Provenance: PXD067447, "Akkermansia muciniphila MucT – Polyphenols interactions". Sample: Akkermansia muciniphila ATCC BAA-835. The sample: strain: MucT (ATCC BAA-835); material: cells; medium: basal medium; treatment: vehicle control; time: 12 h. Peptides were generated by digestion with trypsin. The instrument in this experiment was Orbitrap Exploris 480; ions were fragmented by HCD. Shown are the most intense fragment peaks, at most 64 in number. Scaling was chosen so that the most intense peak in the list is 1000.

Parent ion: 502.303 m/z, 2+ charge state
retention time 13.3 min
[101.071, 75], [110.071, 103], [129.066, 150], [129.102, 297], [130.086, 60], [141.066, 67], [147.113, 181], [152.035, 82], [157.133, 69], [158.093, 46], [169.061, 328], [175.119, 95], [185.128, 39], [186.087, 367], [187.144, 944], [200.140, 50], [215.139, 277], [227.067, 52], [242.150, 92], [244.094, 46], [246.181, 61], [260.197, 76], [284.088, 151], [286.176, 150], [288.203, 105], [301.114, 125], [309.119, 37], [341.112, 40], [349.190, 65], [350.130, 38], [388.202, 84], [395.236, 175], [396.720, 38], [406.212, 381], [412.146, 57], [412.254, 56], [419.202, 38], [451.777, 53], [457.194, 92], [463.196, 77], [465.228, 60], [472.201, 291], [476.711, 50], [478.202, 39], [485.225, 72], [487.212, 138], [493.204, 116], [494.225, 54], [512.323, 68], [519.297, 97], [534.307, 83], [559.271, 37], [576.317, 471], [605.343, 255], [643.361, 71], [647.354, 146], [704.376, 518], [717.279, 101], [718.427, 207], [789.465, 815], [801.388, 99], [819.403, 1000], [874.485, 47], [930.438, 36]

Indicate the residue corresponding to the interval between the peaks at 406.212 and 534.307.
The step is 128.095; lysine (K) has residue mass 128.095 and matches it.

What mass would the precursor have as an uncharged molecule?
1002.591 Da, where the mass equals 2 times (m/z − 1.00728).

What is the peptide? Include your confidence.
TIALAKQMK, probability 99%

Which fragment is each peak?
101.071 = imm(Q) | 129.102 = y1-H2O | 130.086 = y1-NH3 | 147.113 = y1 | 187.144 = a2 | 215.139 = b2 | 286.176 = b3 | 388.202 = y3-H2O | 395.236 = y7 2+ | 406.212 = y3 | 451.777 = y8 2+ | 534.307 = y4 | 605.343 = y5 | 718.427 = y6 | 789.465 = y7
Probably mixed in: GQDGAGIGCVK [z=2] - 186.087 = b2 | 246.181 = y2 | 301.114 = b3 | 349.190 = y3 | 519.297 = y5 | 576.317 = y6 | 647.354 = y7 | 704.376 = y8 | 819.403 = y9